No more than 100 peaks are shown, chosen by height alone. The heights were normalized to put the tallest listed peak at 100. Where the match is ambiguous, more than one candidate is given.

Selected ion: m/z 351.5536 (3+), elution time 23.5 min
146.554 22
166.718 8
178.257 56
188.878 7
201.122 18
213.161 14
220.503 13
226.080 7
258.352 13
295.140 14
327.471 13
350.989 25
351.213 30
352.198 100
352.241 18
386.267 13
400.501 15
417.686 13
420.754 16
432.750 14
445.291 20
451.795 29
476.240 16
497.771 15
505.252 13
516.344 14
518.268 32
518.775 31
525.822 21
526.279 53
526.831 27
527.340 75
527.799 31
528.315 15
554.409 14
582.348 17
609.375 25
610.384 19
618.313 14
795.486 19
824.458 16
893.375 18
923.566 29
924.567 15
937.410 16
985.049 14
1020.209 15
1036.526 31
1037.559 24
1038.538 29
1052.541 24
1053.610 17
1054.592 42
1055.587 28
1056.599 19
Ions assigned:
420.754: y7^2
445.291: z4
582.348: z5
213.161: b2
609.375: c5
795.486: c7
923.566: c8
526.831: p^2
610.384: c5+i
924.567: c8+i
Sequences that fit:
1. VLLEHSVKK: 99%
Modifications: none | Molecular formula: C48H85N13O13 | Mass error: -0.0 ppm | Protein match: Anaphase-promoting complex subunit 5 (ANAPC5, Q9UJX4) | Position in protein: 359-367 | Precursor neutral mass: 1051.639 Da | Residues whose order the peaks leave open: V1-L2, L3-E4, S6-V7

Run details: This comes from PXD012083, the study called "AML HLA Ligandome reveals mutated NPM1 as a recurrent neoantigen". The specimen is from Homo sapiens. Enzyme field: none; sample not digested. The fragmentation method was EThcD.